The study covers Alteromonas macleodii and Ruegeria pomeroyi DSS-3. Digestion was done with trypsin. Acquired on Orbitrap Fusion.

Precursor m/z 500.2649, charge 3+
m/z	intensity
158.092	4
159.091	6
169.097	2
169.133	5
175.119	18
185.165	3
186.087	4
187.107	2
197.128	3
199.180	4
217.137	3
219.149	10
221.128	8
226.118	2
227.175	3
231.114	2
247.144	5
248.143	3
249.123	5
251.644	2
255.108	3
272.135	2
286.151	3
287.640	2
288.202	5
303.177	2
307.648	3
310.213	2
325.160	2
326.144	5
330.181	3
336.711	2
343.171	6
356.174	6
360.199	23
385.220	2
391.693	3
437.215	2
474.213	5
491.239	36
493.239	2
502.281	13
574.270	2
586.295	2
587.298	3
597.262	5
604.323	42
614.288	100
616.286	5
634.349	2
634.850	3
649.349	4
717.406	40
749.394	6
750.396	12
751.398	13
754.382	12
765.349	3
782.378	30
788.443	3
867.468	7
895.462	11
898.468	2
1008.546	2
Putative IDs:
* DRLDNPAILMGQR (99%)
PTMs: none
Elemental formula: C62H107N21O20S
Calculated monoisotopic mass: 1497.7722 Da
Intensity explained: 73%
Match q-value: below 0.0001
Protein: Hydrolase, NUDIX family (SPO2759, Q5LPU0)
Position in protein: 21-33
Measured neutral mass: 1497.773 Da
Stretches of unproven order: D1-R2, D4-N5
Peak identities: y1-NH3 = 158.092, internal PA = 169.097, y1 = 175.119, internal GQ = 186.087, internal IL-CO = 199.180, internal IL = 227.175, b2-NH3 = 255.108, b2 = 272.135, y2-NH3 = 286.151, y2 = 303.177, b5(2+) = 307.648, y3-NH3 = 343.171, b6(2+) = 356.174, y3 = 360.199, b3 = 385.220, b7(2+) = 391.693, y4-NH3 = 474.213, y4 = 491.239, a5 = 586.295, y5-NH3 = 587.298, b5-NH3 = 597.262, y5 = 604.323, b5 = 614.288, y6 = 717.406, a7 = 754.382, b7-NH3 = 765.349, b7 = 782.378, y7 = 788.443, a8 = 867.468, b8 = 895.462, b9 = 1008.546